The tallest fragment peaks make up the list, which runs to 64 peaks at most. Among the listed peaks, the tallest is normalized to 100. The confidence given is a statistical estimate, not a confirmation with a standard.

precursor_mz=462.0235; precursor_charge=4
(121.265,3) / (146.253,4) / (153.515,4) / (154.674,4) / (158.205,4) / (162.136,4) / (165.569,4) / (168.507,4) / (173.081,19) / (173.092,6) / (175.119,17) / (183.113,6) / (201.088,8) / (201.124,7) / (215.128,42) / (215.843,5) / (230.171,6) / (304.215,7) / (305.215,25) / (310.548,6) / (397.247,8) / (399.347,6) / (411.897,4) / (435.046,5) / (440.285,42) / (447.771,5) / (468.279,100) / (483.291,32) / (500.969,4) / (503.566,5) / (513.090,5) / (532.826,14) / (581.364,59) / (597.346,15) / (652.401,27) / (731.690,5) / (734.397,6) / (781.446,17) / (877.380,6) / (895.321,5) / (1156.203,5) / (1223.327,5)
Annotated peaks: 175.119: y_1 +R, 304.215: y_2++ +K[TMTpro], 397.247: y_4++ +GE, 447.771: y_5++ +T, 483.291: y_6++ +A, 532.826: y_7++ +V, 597.346: y_8++ +E, 468.279: b_1 +[TMTpro]-Y, 581.364: b_2 +L, 652.401: b_3 +A, 781.446: b_4 +E, 440.285: a_1, 173.092: int AT, 201.088: int AE, 305.215: whole tag
Interpretation: [TMTpro]-YLAEVATGEK[TMTpro]R, very high, 99%
Elemental formula: C70[13C]14H139N17[15N]4O24; Theoretical neutral mass: 1844.0653 Da; Precursor mass error: -0.2 ppm; Share of listed intensity explained: 67%; Measured neutral mass: 1844.065 Da; Order not fixed by the main ion series: G8-E9

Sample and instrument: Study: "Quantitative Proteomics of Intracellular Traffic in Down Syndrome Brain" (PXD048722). Organism of origin: Mus musculus. Sample conditions: strain: Ts65Dn x B6C3F1 offspring; material: cerebral cortex synaptic fraction; extract: Triton-insoluble synaptic fraction. Enzymatic digestion was performed using trypsin. The mass spectrometer was Orbitrap Fusion.